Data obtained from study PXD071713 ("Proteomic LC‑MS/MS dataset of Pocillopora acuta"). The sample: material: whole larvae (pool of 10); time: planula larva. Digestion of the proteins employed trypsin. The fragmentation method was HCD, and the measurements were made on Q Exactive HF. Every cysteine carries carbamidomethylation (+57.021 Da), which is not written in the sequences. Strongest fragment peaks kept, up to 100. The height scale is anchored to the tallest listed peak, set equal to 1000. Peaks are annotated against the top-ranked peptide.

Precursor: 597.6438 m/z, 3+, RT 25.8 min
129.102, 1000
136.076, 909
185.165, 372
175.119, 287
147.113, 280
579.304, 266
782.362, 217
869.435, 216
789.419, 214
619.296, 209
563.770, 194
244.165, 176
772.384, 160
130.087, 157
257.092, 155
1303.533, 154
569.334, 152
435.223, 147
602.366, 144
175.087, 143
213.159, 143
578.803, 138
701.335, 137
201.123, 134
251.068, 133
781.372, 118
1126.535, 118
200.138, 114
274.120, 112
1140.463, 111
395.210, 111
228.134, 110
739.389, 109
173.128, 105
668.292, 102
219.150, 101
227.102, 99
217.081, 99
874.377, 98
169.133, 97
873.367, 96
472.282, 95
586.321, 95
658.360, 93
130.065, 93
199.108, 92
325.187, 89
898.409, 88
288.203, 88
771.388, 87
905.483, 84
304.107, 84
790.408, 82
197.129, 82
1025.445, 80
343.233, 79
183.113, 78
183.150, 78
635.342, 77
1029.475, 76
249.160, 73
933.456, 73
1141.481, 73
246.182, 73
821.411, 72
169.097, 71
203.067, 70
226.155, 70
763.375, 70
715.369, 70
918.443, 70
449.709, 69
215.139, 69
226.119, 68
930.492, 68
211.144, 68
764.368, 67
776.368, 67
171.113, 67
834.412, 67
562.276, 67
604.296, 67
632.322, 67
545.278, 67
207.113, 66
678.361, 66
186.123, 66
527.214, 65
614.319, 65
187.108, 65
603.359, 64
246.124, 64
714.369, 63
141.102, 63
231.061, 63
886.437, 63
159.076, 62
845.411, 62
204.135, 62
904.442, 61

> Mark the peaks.
129.102 y1-H2O | 130.087 y1-NH3 | 136.076 imm Y | 147.113 y1 | 169.097 b2-NH3 | 186.123 b2 | 199.108 b4-NH3^2+ | 246.182 y2 | 343.233 y3 | 435.223 y9^2+ | 472.282 y4 | 545.278 b5 | 586.321 y6 | 658.360 b6 | 764.368 b15-H2O^2+ | 772.384 y8 | 821.411 b7 | 869.435 y9

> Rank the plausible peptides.
GKVEMIYTPADGGEPVK
Certainty: probable

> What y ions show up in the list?
y1, y2, y3, y4, y6, y8 and y9.

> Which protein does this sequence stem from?
Isocitrate dehydrogenase [NADP] (pdam_00023242, A0A3M6TVL1, Pocillopora damicornis), residues 155 to 171.